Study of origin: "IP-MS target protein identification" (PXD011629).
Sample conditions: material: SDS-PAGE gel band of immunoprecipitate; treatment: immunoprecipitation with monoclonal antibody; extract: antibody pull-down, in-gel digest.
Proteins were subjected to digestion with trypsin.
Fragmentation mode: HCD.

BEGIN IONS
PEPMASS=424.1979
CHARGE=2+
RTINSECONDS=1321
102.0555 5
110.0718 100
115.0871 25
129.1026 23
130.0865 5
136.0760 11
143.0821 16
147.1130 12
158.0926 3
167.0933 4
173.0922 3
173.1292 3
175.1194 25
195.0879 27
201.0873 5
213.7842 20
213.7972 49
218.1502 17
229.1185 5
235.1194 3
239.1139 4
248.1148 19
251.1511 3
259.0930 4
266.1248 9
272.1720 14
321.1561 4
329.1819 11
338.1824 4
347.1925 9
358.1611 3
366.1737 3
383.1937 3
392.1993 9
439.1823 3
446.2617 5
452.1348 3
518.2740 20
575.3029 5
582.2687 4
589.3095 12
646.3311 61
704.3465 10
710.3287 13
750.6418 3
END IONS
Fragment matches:
ion	m/z
y1+	175.1194
y2+	338.1824
y4+	582.2687
y6+	710.3287
b2+	195.0879
b3+	266.1248
y1-NH3+	158.0926
y2-NH3+	321.1561
y4-CH4SO+	518.2740
y5-CH4SO+	589.3095
y6-CH4SO+	646.3311
b3-H2O+	248.1148
a2+	167.0933
prec-CH4SO++	392.1993
immonium H	110.0718
immonium Y	136.0760
Candidate: HGAPM(+15.99)YR
Match confidence: 99%
Modified residues: oxidation on M5
Source protein: Adenosine 3'-phospho 5'-phosphosulfate transporter 1 (SLC35B2, Q8TB61)
Residues: 179-185
Organism: Homo sapiens
Likely interfering peptide: AAEEVEAK [z=2] - b2+ 143.0821, y1+ 147.1130, y2+ 218.1502, y3+ 347.1925, y4+ 446.2617, y5+ 575.3029, y6+ 704.3465